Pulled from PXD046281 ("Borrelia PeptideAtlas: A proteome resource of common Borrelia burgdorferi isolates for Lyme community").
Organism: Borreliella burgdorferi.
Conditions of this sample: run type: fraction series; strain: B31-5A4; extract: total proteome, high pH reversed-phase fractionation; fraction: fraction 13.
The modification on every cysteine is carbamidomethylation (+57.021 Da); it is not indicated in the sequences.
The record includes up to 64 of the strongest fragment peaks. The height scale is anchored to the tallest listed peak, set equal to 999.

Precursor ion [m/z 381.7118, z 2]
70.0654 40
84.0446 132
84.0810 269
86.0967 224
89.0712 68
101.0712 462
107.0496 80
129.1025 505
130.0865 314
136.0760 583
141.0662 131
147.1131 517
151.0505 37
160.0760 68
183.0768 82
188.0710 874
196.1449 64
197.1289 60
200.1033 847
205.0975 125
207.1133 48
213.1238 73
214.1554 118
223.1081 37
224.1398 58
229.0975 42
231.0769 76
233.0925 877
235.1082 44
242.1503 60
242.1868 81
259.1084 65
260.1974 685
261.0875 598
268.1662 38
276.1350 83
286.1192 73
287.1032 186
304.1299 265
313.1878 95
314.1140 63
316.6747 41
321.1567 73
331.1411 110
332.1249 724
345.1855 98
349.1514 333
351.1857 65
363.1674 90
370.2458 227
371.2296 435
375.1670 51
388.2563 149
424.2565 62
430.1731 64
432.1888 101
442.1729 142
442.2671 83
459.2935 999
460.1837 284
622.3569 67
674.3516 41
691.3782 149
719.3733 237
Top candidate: VM[+15.9949]GQAIK
ID confidence: strong
Calculated monoisotopic mass: 761.4106 Da | Mass error: -2.0 ppm | Order taken from the database: V1-G3
Peaks accounted for: immonium Q-NH3 = 84.04, immonium K-NH3 = 84.08, immonium L/I = 86.10, immonium Q = 101.07, y1-H2O = 129.10, y1-NH3 = 130.09, y1 = 147.11, y2-H2O = 242.19, y2 = 260.20, a3 = 276.14, b3-H2O = 286.12, b3 = 304.13, internal QAI = 313.19, b4 = 432.19, y4-NH3 = 442.27, y4 = 459.29